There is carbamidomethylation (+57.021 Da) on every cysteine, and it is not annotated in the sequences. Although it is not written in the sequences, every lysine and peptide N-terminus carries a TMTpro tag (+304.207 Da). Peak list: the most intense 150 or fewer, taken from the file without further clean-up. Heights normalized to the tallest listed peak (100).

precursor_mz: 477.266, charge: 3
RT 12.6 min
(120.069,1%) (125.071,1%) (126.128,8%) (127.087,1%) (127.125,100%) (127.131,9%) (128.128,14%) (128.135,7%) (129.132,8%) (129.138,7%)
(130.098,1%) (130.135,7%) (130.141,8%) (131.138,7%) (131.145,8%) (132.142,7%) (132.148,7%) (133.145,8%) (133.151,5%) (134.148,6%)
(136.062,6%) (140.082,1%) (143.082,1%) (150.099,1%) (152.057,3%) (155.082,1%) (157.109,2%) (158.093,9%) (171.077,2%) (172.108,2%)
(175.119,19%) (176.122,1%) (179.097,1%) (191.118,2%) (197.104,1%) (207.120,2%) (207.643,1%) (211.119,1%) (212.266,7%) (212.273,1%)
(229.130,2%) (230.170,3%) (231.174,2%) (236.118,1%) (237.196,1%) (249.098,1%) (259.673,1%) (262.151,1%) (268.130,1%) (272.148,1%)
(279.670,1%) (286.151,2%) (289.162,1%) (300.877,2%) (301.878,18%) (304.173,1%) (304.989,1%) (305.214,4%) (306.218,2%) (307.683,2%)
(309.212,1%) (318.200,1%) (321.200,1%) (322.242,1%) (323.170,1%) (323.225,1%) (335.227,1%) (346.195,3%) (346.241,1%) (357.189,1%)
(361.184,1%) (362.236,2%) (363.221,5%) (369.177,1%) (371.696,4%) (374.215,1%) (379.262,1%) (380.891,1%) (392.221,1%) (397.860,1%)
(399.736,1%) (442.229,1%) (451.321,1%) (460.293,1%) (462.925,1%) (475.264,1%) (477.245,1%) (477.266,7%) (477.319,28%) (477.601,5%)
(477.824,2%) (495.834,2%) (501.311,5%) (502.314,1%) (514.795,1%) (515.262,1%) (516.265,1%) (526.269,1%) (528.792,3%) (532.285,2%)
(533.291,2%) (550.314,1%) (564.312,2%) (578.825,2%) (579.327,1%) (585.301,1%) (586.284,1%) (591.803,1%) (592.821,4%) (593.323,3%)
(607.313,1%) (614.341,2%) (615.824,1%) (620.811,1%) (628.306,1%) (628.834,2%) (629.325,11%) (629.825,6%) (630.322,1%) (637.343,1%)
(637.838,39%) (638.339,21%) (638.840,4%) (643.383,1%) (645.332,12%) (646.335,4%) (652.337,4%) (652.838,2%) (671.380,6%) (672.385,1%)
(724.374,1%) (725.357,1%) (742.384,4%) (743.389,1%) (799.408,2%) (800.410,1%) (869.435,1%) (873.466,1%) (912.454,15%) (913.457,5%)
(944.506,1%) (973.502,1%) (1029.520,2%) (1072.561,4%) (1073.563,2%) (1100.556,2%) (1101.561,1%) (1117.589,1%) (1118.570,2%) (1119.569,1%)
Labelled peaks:
ion	m/z
y1+ +R	175.119
y4+ +AGA	374.215
y5+ +T	475.264
y6+ +G	532.285
y7+ +P(+15.99)	645.332
y7++	323.170
y8+ +P	742.384
y8++	371.696
y9+ +G	799.408
y10+ +P(+15.99)	912.454
b1+ +G	362.236
b2++ +R	259.673
b8++	528.792
b9++ +A	564.312
b10++ +G	592.821
y1-H2O+	157.109
y1-NH3+	158.093
y2-NH3+	229.130
y3-NH3+	286.151
y4-NH3+	357.189
y4-NH3++	179.097
y6-NH3+	515.262
y7-NH3+	628.306
y8-H2O+	724.374
y8-NH3+	725.357
y11-NH3++	526.269
b2-NH3+	501.311
b3-NH3++	307.683
b4-NH3+	671.380
prec+++	477.266
int(P(+15.99)GP)	268.130
int(PP(+15.99)GT)	369.177
intact tag	305.214
reporter ion	126.128
reporter ion	127.125
reporter ion	127.131
reporter ion	128.128
reporter ion	128.135
reporter ion	129.132
reporter ion	129.138
reporter ion	130.135
reporter ion	130.141
reporter ion	131.138
reporter ion	131.145
reporter ion	132.142
reporter ion	132.148
reporter ion	133.145
reporter ion	133.151
reporter ion	134.148
y1+ isotope	176.122
prec+++ isotope	477.601
b2-NH3+ isotope	502.314
b10++ isotope	593.323
y7+ isotope	646.335
b4-NH3+ isotope	672.385
y8+ isotope	743.389
y9+ isotope	800.410
y10+ isotope	913.457
Plausible peptides:
1. GRP(+15.99)GPP(+15.99)GTAGAR, probability 90%
Molecular formula: C53[13C]7H101N19[15N]2O19
Monoisotopic mass: 1428.7758 Da
Matched intensity: 58%
Taxon: Mus musculus
Measured neutral mass: 1428.776 Da

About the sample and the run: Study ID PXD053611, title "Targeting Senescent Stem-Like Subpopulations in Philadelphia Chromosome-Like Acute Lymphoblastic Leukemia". This one is from Mus musculus. Sample conditions: run type: fraction series; material: leukemia cells from xenograft; health: CRLF2-rearranged Ph-like B-cell acute lymphoblastic leukemia; treatment: ruxolitinib in vivo; extract: TiO2 phosphopeptide enrichment; mixed channels: ruxolitinib 0, 3, 7, 28, 56 days in two xenograft models; fraction: 8. Digestion enzyme: trypsin. How were the spectra acquired? On Q Exactive HF, using HCD.